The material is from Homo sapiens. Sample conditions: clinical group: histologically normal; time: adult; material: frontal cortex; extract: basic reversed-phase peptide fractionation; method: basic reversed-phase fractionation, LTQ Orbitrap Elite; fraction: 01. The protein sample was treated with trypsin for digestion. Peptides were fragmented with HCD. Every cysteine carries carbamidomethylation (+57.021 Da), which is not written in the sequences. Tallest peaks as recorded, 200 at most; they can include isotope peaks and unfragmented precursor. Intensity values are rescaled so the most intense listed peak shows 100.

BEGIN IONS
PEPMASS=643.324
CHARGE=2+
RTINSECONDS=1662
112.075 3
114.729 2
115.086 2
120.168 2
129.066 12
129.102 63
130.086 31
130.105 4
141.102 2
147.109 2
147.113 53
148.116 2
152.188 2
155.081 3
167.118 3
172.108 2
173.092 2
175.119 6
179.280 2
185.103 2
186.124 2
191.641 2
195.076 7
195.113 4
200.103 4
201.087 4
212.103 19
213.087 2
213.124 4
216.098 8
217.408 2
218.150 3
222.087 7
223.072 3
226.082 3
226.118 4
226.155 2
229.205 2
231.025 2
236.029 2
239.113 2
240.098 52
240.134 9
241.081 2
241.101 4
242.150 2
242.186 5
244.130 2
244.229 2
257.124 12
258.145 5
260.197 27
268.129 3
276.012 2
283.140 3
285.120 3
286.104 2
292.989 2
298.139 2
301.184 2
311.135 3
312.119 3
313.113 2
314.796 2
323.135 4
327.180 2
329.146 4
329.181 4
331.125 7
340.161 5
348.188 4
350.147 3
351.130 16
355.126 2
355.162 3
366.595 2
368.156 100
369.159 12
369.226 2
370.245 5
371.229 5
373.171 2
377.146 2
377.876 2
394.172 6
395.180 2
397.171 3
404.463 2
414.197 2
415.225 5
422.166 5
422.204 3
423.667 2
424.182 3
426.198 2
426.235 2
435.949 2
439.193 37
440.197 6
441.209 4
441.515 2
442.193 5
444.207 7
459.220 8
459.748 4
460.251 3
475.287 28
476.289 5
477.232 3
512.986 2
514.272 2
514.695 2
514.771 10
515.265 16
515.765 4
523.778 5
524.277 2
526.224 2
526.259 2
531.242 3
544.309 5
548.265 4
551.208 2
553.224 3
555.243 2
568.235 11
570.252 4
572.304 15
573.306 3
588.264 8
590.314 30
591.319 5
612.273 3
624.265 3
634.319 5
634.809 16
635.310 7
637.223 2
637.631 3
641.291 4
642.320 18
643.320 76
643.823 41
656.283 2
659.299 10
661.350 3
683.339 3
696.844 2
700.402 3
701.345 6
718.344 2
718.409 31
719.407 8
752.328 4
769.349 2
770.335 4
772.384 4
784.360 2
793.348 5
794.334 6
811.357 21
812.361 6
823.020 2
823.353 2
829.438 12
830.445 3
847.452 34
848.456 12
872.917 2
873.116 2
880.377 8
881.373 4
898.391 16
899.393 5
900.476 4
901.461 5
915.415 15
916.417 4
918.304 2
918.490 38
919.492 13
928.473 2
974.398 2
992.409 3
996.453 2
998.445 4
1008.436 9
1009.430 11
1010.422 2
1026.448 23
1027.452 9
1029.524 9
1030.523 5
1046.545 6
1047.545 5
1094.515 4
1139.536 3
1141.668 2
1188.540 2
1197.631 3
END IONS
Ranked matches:
#1 [Gln->pyro-Glu]-QQQAEKDSQIK (confidence 99%)
Modifications: cyclisation to pyroglutamate on the N-terminus
Formula: C53H88N16O21
Matched intensity: 78%
Bonds covered: 9 of 10
Protein's organism: Homo sapiens
Neutral mass: 1284.633 Da
Residues the ladder does not order: Q1-Q2
Identified fragments: y(1)-H2O = 129.102; y(1)-NH3 = 130.086; y(1)-H2O M+1 = 130.105; y(1) = 147.113; y(1) M+1 = 148.116; int QA-CO = 172.108; int AE-CO = 173.092; int QA = 200.103; int AE = 201.087; a(2) = 212.103; int SQ = 216.098; b(2)-H2O = 222.087; b(2)-NH3 = 223.072; b(2) = 240.098; int EK-H2O = 240.134; b(2) M+1 = 241.101; int QI = 242.150; y(2)-H2O = 242.186; int KD = 244.130; int QQ = 257.124; int EK = 258.145; y(2) = 260.197; int QAE-H2O = 311.135; int DSQ-H2O = 313.113; int QAE = 329.146; int AEK = 329.181; int DSQ = 331.125; a(3) = 340.161; b(3)-H2O = 350.147; b(3)-NH3 = 351.130; int EKD-H2O = 355.162; b(3) = 368.156; b(3) M+1 = 369.159; y(3)-H2O = 370.245; y(3)-NH3 = 371.229; int EKD = 373.171; y(7)-H2O++ = 415.225; b(4)-NH3 = 422.166; b(4) = 439.193; b(4) M+1 = 440.197; int AEKD = 444.207; int KDSQ = 459.220; y(8)++ = 459.748; y(8)++ M+1 = 460.251; y(4) = 475.287; y(4) M+1 = 476.289; y(9)-H2O++ = 514.771; y(9)-NH3++ = 515.265; y(9)-NH3++ M+1 = 515.765; y(9)++ = 523.778; y(9)++ M+1 = 524.277; b(5)-NH3 = 551.208; b(5) = 568.235; y(5)-H2O = 572.304; y(5)-H2O M+1 = 573.306; y(5) = 590.314; y(5) M+1 = 591.319; prec-H2O++ = 634.319; prec-NH3++ = 634.809; prec-NH3++ M+1 = 635.310; prec++ = 643.320; prec++ M+1 = 643.823; y(6)-H2O = 700.402; y(6) = 718.409; y(6) M+1 = 719.407; b(7)-H2O = 793.348; b(7)-NH3 = 794.334; b(7) = 811.357; b(7) M+1 = 812.361; y(7)-H2O = 829.438; y(7)-H2O M+1 = 830.445; y(7) = 847.452; y(7) M+1 = 848.456; b(8)-H2O = 880.377; b(8)-H2O M+1 = 881.373; b(8) = 898.391; b(8) M+1 = 899.393; y(8)-H2O = 900.476; y(8)-NH3 = 901.461; y(8) = 918.490; y(8) M+1 = 919.492; b(9)-H2O = 1008.436; b(9)-NH3 = 1009.430; b(9) = 1026.448; b(9) M+1 = 1027.452; y(9)-NH3 = 1029.524; y(9)-NH3 M+1 = 1030.523; y(9) = 1046.545; y(9) M+1 = 1047.545; b(10) = 1139.536